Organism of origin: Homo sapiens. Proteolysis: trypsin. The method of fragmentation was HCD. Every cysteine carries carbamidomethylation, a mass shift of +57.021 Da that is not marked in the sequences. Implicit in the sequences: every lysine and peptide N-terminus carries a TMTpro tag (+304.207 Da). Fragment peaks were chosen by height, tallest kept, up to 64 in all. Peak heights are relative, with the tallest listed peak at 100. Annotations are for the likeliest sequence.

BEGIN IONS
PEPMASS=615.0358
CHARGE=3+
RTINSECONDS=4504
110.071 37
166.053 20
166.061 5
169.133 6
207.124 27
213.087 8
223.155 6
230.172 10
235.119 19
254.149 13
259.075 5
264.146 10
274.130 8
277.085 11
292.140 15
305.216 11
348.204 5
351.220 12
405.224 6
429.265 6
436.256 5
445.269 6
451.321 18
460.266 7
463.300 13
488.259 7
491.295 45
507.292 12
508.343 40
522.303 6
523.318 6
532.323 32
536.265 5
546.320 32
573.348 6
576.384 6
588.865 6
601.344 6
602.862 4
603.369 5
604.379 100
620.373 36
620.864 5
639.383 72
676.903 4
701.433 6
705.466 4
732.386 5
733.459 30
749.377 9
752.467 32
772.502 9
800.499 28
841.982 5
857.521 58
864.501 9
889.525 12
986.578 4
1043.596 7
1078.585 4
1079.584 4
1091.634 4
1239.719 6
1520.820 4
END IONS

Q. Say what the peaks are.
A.
  451.321 y1
  508.343 y2
  639.383 y3
  752.467 y4
  889.525 y5
  445.269 y5 2+
  986.578 y6
  1043.596 y7
  522.303 y7 2+
  1239.719 y9
  676.903 y10 2+
  491.295 b1
  604.379 b2
  701.433 b3
  800.499 b4
  857.521 b5
  1091.634 b7
  546.320 b7 2+
  602.862 b8 2+
  463.300 a1
  576.384 a2
  772.502 a4
  207.124 int PH-CO
  235.119 int PH
  254.149 int PVG
  292.140 int GPH
  348.204 int PHI
  405.224 int GPHI
  488.259 int PVGPH
  536.265 int PHIMG
  601.344 int PVGPHI
  110.071 imm H
  305.216 cleaved tag
  603.369 b8 2+ 13C

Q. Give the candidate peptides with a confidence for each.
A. WLPVGPHIMGK - 99%

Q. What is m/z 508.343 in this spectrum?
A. The signal at m/z 508.343 corresponds to y2, namely the last 2 residues (GK), charge 1+.

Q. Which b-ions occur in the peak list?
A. b1, b2, b3, b4, b5, b7 and b8.

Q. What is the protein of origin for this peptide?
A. Thiol S-methyltransferase TMT1B (TMT1B, Q6UX53), residues 231 to 241.